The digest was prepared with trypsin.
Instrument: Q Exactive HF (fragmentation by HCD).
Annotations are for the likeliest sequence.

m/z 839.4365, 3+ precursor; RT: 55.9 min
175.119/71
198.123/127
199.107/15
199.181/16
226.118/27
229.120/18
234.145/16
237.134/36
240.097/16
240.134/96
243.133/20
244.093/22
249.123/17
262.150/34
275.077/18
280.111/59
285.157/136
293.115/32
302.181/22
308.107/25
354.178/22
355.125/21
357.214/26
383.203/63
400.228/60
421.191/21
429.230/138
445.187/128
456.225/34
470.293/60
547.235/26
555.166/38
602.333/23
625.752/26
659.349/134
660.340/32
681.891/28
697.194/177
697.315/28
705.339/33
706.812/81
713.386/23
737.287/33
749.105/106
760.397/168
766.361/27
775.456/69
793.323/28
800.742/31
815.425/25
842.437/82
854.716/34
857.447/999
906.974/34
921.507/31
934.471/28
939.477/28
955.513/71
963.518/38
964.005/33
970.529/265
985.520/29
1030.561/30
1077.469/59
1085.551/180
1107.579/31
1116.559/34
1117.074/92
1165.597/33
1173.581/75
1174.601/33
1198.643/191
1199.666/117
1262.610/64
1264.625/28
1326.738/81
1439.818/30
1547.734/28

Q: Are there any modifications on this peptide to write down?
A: Yes, it has carbamidomethylation on the N-terminus and carbamidomethylation on C3.

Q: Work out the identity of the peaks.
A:
  175.119 y1
  400.228 y3
  602.333 y5
  659.349 y6
  760.397 y7
  857.447 y8
  429.230 y8++
  970.529 y9
  1085.551 y10
  1198.643 y11
  1326.738 y12
  1439.818 y13
  1116.559 y19++
  1173.581 y20++
  285.157 b2
  445.187 b3
  705.339 b5
  1077.469 b8
  383.203 y3-NH3
  198.123 int PQ-CO
  199.107 int PT
  226.118 int PQ
  229.120 int DL
  243.133 int LE
  244.093 int QD
  280.111 int C[Carbamidomethyl]F-CO
  308.107 int C[Carbamidomethyl]F
  357.214 int DLK
  421.191 int C[Carbamidomethyl]FL

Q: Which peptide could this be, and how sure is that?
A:
  [Carbamidomethyl]-LNC[Carbamidomethyl]FLEQDLKLDIPTGTTPQR (0.90)

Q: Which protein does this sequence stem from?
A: Kinesin-like protein KIF11 (KIF11, P52732), residues 909 to 929.

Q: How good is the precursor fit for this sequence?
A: The mass error is +5.4 ppm, as the calculated m/z is 839.4320.

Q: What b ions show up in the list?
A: b2, b3, b5 and b8.

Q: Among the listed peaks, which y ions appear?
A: y1, y3, y5, y6, y7, y8, y9, y10, y11, y12, y13, y19 and y20.